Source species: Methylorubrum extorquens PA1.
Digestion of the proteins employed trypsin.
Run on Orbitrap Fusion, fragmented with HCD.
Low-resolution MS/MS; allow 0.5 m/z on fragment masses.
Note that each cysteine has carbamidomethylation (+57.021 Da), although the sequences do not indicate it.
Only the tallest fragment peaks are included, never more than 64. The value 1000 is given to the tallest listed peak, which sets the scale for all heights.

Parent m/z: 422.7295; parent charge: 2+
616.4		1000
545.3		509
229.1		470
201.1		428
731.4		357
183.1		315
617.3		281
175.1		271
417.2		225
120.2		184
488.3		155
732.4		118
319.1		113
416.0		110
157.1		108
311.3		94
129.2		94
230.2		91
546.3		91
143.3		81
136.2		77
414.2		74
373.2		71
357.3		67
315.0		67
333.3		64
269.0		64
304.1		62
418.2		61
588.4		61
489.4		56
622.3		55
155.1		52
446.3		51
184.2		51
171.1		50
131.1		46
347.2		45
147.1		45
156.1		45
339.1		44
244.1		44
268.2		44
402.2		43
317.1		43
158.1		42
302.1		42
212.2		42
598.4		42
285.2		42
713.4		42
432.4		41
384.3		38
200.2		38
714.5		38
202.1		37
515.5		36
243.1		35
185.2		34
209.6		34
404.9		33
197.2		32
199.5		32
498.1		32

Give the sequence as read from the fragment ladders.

The 2+ precursor at m/z 422.7295 corresponds to a neutral mass of 843.444 Da.

The y-ion series, read from the C-terminus, with a start of 19.018 (water plus a proton):
y1 175.1: +156.1 = R
y2 304.1: +129.0 = E
y3 417.2: +113.1 = L/I
y4 488.3: +71.1 = A
y5 545.3: +57.0 = G
y6 616.4: +71.1 = A
y7 731.4: +115.0 = D
What remains between the final y ion and the whole peptide (MH+)? 113.1 = L/I

Match: LDAGALER, calculated mass 843.445 Da. Note that the steps do not separate L from I.

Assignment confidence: 0.99
Fragment matches:
ion	m/z
y1	175.1
y2	304.1
y3	417.2
y4	488.3
y5	545.3
y6	616.4
y7	731.4
b2	229.1
y1-H2O	157.1
y6-H2O	598.4
y7-H2O	713.4
b4-H2O	339.1
a2	201.1
y3 isotope	418.2
y4 isotope	489.4
y5 isotope	546.3
y6 isotope	617.3
y7 isotope	732.4